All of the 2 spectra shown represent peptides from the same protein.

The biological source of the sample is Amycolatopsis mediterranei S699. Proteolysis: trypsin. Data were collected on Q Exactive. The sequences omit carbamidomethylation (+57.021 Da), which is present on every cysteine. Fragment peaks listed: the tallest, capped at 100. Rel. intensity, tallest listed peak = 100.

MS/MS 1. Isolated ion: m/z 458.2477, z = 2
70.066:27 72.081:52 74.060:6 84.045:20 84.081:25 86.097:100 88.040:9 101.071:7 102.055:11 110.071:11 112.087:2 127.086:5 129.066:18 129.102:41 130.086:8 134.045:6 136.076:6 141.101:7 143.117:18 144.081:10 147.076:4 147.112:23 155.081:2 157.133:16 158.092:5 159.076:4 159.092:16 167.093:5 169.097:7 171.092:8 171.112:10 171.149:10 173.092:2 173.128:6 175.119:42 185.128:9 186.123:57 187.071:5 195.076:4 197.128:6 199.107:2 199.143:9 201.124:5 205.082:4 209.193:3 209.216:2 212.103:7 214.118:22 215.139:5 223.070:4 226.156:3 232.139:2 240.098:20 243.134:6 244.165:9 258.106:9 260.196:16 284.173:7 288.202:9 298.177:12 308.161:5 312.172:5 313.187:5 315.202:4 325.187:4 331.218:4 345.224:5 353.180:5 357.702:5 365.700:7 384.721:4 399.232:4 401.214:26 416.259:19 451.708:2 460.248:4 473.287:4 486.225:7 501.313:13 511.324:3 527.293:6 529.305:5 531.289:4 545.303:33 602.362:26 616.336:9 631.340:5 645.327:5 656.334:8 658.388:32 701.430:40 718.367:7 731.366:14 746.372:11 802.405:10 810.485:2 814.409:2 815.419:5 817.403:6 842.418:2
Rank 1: IADDALAAR (confidence 95%)
Identified fragments: 175.119 is y1, 501.313 is y5, 616.336 is y6, 731.366 is y7, 802.405 is y8, 185.128 is b2, 158.092 is y1-NH3, 157.133 is a2, 86.097 is imm L/I, 88.040 is imm D, 112.087 is imm R-NH3
Probable second peptide in the scan: AREELGWKPER (3+), giving 401.214 is y3, 529.305 is y4, 656.334 is b6, 842.418 is b7

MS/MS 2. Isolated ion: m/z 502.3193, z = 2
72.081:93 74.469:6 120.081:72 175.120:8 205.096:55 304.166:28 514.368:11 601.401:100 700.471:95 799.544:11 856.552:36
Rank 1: FGVVSLLLR (confidence 99%)
Identified fragments: 175.120 is y1, 514.368 is y4, 601.401 is y5, 700.471 is y6, 799.544 is y7, 856.552 is y8, 205.096 is b2, 304.166 is b3, 72.081 is imm V, 120.081 is imm F

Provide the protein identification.
Amine oxidase domain-containing protein (RAM_38060, A0A9R0UCM7).

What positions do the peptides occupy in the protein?
FGVVSLLLR (120-128), IADDALAAR (259-267).

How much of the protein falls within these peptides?
The coverage comes to 18 of 436 residues, or 4%.